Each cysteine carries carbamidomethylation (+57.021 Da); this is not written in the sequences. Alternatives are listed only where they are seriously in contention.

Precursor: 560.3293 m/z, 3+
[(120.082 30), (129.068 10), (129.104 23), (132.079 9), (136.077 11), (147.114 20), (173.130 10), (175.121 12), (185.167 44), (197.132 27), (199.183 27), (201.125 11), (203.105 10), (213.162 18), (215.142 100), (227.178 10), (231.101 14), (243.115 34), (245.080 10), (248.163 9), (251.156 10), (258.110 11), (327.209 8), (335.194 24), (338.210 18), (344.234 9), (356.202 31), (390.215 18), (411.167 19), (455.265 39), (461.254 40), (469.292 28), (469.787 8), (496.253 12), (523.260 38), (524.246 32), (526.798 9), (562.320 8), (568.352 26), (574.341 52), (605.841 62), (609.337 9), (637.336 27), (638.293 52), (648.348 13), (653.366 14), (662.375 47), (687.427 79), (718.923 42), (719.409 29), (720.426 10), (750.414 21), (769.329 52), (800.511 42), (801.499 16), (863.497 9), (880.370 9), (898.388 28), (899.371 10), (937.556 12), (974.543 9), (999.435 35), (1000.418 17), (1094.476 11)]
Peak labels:
175.12	y_1
390.22	y_4
461.25	y_5
574.34	y_6
687.43	y_7
800.51	y_8
937.56	y_9
469.29	y_9^2
526.80	y_10^2
562.32	y_11^2
605.84	y_12^2
662.38	y_13^2
718.92	y_14^2
653.37	y_13-18^2
338.21	b_3-18
974.54	b_9-18
215.14	a_2
411.17	internal SADH
Possible identities:
1) EILLSADHIIIATGGR: high
PTMs: none
Intensity explained: 40%
Taxon: Homo sapiens

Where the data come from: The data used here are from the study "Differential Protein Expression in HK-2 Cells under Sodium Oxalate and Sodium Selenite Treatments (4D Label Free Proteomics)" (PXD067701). Species: Homo sapiens. The sample: strain: HK-2; material: cells; treatment: sodium oxalate. The protease here was trypsin. The instrument in this experiment was Q Exactive; ions were fragmented by HCD.